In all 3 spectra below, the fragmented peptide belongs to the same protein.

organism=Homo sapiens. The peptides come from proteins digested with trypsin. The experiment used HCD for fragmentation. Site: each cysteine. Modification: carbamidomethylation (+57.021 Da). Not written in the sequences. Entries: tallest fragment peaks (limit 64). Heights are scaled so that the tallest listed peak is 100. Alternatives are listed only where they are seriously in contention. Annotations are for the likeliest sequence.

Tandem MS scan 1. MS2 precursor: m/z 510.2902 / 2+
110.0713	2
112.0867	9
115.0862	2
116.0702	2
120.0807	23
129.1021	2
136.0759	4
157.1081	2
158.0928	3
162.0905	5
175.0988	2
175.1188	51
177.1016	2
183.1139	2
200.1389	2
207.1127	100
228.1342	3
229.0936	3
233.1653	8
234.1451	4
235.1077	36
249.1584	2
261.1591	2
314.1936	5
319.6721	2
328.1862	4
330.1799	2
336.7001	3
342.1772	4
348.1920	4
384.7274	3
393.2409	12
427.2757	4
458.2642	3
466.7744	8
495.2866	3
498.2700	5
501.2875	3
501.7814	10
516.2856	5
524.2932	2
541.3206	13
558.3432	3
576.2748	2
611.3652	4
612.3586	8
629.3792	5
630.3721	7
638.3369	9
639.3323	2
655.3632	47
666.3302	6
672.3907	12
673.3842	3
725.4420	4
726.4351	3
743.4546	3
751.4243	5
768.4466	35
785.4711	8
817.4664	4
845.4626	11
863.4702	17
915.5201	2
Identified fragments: {"112.0867": "imm. R-17", "120.0807": "imm. F", "157.1081": "y1-18", "158.0928": "y1-17", "175.1188": "y1", "200.1389": "internal IN-28", "207.1127": "a2", "228.1342": "internal IN", "229.0936": "internal NN", "233.1653": "internal FI-28", "235.1077": "b2", "261.1591": "internal FI", "314.1936": "y2-17", "328.1862": "y5-17^2", "330.1799": "b3-18", "336.7001": "y5^2", "342.1772": "internal INN", "348.1920": "b3", "384.7274": "y6-17^2", "393.2409": "y6^2", "427.2757": "y3-17", "458.2642": "y7-17^2", "466.7744": "y7^2", "501.2875": "precursor-18^2", "501.7814": "precursor-17^2", "541.3206": "y4-17", "558.3432": "y4", "576.2748": "b5", "655.3632": "y5-17", "672.3907": "y5", "768.4466": "y6-17", "785.4711": "y6", "817.4664": "a7", "845.4626": "b7", "915.5201": "y7-17"}
Rank 1: SFINNLRR (99%)

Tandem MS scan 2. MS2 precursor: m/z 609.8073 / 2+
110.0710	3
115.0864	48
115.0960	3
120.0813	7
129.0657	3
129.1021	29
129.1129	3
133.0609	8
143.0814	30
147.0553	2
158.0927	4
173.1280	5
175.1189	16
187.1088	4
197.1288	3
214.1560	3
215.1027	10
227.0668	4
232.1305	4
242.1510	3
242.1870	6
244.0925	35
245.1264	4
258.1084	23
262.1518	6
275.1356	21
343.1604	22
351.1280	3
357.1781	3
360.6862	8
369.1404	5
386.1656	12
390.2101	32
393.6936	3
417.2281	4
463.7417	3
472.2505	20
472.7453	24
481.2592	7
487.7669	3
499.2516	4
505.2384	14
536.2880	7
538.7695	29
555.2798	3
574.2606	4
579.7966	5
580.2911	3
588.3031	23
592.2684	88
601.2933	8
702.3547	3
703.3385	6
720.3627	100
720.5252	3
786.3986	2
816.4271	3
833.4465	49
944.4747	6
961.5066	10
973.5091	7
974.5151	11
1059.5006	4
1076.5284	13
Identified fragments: {"115.0864": "a1", "129.1129": "imm. R", "143.0814": "b1", "158.0927": "y1-17", "175.1189": "y1", "214.1560": "internal QL-28", "242.1510": "internal QL", "242.1870": "internal LK", "244.0925": "internal DQ", "245.1264": "y2-17", "258.1084": "b2", "262.1518": "y2", "357.1781": "internal DQL", "360.6862": "y6^2", "369.1404": "b3-17", "386.1656": "b3", "390.2101": "y3", "417.2281": "y7^2", "472.2505": "y8-18^2", "472.7453": "y8-17^2", "481.2592": "y8^2", "499.2516": "b4", "505.2384": "y4", "538.7695": "y9^2", "574.2606": "y5-18", "592.2684": "y5", "601.2933": "precursor-17^2", "702.3547": "y6-18", "703.3385": "y6-17", "720.3627": "y6", "816.4271": "y7-17", "833.4465": "y7", "944.4747": "y8-17", "961.5066": "y8", "1059.5006": "y9-17", "1076.5284": "y9"}
Rank 1: (carb)-VDQLKSDQSR (90%)

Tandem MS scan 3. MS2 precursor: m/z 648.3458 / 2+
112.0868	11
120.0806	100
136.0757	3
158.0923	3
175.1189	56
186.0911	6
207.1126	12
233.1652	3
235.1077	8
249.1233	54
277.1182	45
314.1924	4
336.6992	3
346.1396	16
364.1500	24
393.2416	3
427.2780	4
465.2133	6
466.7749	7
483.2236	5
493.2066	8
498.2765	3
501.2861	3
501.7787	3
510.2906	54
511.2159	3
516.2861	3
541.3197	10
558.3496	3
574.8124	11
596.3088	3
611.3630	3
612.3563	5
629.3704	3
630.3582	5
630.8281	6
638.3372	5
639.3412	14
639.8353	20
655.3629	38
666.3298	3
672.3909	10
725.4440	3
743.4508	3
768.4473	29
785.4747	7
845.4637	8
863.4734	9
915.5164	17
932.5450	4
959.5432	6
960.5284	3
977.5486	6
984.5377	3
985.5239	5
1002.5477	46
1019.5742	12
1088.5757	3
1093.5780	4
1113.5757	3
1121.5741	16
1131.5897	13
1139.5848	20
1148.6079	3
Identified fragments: {"112.0868": "imm. R-17", "120.0806": "imm. F", "158.0923": "y1-17", "175.1189": "y1", "207.1126": "internal SF-28", "235.1077": "internal SF", "249.1233": "a2", "277.1182": "b2", "314.1924": "y2-17", "336.6992": "y5^2", "346.1396": "b3-18", "364.1500": "b3", "393.2416": "y6^2", "427.2780": "y3-17", "466.7749": "y7^2", "483.2236": "a4", "493.2066": "b4-18", "498.2765": "internal NNLR", "501.2861": "y8-18^2", "501.7787": "y8-17^2", "510.2906": "y8^2", "511.2159": "b4", "541.3197": "y4-17", "558.3496": "y4", "574.8124": "y9^2", "639.3412": "precursor-18^2", "639.8353": "precursor-17^2", "655.3629": "y5-17", "672.3909": "y5", "768.4473": "y6-17", "785.4747": "y6", "915.5164": "y7-17", "932.5450": "y7", "1002.5477": "y8-17", "1019.5742": "y8", "1093.5780": "a9", "1121.5741": "b9", "1131.5897": "y9-17", "1148.6079": "y9"}
Rank 1: FESFINNLRR (99%)

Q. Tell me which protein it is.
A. Keratin, type II cytoskeletal 1 (KRT1, P04264).

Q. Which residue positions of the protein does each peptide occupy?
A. FESFINNLRR (231-240), SFINNLRR (233-240), VDQLKSDQSR (242-251).

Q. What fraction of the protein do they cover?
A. 3%, that is 20 of 644 residues.